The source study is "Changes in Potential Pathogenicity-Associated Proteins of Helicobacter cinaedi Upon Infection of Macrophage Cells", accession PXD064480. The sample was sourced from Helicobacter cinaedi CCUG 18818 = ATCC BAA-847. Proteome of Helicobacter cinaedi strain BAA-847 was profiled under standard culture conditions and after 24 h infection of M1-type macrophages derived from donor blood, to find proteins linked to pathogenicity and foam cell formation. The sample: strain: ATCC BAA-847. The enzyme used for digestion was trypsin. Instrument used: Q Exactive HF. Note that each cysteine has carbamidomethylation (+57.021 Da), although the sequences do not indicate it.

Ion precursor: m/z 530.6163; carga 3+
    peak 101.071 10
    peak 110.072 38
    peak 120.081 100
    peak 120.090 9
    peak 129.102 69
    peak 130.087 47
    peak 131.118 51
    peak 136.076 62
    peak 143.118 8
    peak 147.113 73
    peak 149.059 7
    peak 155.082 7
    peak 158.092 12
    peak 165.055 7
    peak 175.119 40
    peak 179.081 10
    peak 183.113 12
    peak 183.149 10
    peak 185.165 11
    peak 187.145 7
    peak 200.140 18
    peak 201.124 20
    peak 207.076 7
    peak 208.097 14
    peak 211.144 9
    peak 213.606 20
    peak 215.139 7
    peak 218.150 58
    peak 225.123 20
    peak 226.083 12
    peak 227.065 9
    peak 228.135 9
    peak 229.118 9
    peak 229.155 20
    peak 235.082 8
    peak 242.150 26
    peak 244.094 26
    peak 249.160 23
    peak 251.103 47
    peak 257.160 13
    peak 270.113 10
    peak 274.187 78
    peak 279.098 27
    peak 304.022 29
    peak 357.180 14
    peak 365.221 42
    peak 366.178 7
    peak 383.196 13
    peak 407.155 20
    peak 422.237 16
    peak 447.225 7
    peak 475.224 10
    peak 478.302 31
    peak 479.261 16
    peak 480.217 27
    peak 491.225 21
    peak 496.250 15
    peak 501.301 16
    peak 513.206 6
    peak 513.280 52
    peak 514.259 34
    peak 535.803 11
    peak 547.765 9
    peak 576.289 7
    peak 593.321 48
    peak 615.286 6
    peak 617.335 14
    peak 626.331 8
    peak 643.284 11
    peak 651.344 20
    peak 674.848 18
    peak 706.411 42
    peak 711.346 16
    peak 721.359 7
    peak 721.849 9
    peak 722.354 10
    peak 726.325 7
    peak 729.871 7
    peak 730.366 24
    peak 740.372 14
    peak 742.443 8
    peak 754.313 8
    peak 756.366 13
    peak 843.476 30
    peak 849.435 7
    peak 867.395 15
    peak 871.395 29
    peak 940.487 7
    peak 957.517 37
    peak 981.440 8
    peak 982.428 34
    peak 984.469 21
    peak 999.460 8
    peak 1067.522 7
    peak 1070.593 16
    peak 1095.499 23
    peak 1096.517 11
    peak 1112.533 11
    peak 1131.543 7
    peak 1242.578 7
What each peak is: y(1) = 147.11, y(2) = 218.15, y(3) = 365.22, y(3)(2+) = 183.11, y(4) = 478.30, y(5) = 593.32, y(6) = 706.41, y(7) = 843.48, y(7)(2+) = 422.24, y(8) = 957.52, y(8)(2+) = 479.26, y(9) = 1070.59, y(9)(2+) = 535.80, y(10)(2+) = 617.34, y(11)(2+) = 674.85, b(2) = 242.15, b(3) = 357.18, b(9) = 1112.53, y(1)-H2O = 129.10, y(1)-NH3 = 130.09, y(2)-H2O = 200.14, y(2)-NH3 = 201.12, y(8)-NH3 = 940.49, y(12)-H2O(2+) = 729.87, y(12)-NH3(2+) = 730.37, b(2)-NH3 = 225.12, b(7)-NH3 = 867.40, b(9)-NH3 = 1095.50, b(9)-H2O(2+) = 547.77, int. IN = 228.14, int. LD = 229.12, int. QD = 244.09, int. DY-CO = 251.10, int. DY = 279.10, int. HLD = 366.18, int. QDY = 407.16, int. DIFA = 447.23, int. NHLD = 480.22, imm(Q) = 101.07, imm(H) = 110.07, imm(F) = 120.08, imm(Y) = 136.08
ID: IQDYINHLDIFAK [99%]
PTMs: none | Share of listed intensity explained: 57% | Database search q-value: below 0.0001 | Species: Helicobacter cinaedi | Neutral mass: 1588.827 Da